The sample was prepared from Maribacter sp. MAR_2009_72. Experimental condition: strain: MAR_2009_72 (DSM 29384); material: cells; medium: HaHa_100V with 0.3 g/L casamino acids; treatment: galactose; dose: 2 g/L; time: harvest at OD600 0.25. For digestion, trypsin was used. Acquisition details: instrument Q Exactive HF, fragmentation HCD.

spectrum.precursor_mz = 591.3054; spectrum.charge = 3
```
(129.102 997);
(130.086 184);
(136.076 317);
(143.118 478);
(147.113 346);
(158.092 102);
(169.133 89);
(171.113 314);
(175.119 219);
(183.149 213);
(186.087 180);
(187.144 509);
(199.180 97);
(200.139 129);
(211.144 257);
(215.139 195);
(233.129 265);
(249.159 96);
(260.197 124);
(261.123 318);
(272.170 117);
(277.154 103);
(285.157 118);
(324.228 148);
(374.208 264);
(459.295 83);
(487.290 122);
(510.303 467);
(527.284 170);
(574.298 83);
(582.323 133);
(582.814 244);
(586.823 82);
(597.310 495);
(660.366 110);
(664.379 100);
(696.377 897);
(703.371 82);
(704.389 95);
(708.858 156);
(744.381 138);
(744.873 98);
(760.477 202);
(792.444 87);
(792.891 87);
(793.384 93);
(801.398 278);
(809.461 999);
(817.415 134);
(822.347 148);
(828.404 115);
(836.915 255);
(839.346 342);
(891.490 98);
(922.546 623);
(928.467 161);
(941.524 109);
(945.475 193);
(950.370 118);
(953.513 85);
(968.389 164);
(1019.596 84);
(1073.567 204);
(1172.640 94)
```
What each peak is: 147.113 (y1) | 260.197 (y2) | 703.371 (y5) | 817.415 (y6) | 945.475 (y7) | 1073.567 (y8) | 1172.640 (y9) | 586.823 (y9^2+) | 708.858 (y11^2+) | 744.381 (y12^2+) | 801.398 (y13^2+) | 836.915 (y14^2+) | 171.113 (b2) | 285.157 (b3) | 129.102 (y1-H2O) | 130.086 (y1-NH3) | 792.891 (y13-NH3^2+) | 828.404 (y14-NH3^2+) | 143.118 (a2)
What it could be:
* VANADEVKQNWEQIK, 99%
Mods: none | Calculated monoisotopic mass: 1770.8901 Da | Explained intensity: 30% | Bonds covered: 11 of 14 | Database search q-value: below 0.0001 | Stretches of unproven order: D5-E6, W11-Q13